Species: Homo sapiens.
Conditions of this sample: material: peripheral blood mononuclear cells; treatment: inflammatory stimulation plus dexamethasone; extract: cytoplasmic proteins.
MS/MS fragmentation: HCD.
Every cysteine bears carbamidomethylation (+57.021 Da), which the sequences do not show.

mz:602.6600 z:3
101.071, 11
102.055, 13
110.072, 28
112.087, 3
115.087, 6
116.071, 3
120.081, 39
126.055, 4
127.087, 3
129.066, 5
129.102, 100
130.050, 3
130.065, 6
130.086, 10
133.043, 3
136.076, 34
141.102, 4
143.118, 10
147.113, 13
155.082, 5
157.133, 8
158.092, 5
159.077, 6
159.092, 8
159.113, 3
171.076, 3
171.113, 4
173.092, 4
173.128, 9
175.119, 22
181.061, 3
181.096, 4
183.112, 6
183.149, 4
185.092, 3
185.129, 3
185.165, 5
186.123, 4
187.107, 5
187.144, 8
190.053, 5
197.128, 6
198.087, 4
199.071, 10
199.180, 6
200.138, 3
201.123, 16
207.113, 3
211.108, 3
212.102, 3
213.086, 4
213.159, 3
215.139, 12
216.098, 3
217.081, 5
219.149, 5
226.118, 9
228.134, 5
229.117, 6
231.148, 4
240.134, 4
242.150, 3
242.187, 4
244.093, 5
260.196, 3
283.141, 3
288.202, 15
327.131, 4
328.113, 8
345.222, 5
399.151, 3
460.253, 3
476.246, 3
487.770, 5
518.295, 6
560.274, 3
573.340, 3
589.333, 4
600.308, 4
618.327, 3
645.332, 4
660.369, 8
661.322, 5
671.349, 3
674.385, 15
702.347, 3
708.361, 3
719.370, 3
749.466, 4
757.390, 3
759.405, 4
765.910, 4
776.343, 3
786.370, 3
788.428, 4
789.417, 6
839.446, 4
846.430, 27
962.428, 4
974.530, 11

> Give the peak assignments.
mz,ion
175.12,y1 +R
288.20,y2 +I
518.30,y4 +TE
674.39,y6 +GV
789.42,y7 +D
846.43,y8 +G
974.53,y9 +K
487.77,y9++
765.91,y14++
839.45,y15++ +F
618.33,b5
719.37,b6 +T
158.09,y1-NH3
757.39,y14-NH3++
600.31,b5-H2O
702.35,b6-NH3
101.07,imm. Q
102.06,imm. E
112.09,imm. R-NH3
120.08,imm. F

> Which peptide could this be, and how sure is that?
KFVQDTLKGDGVTEIR, probability 0.90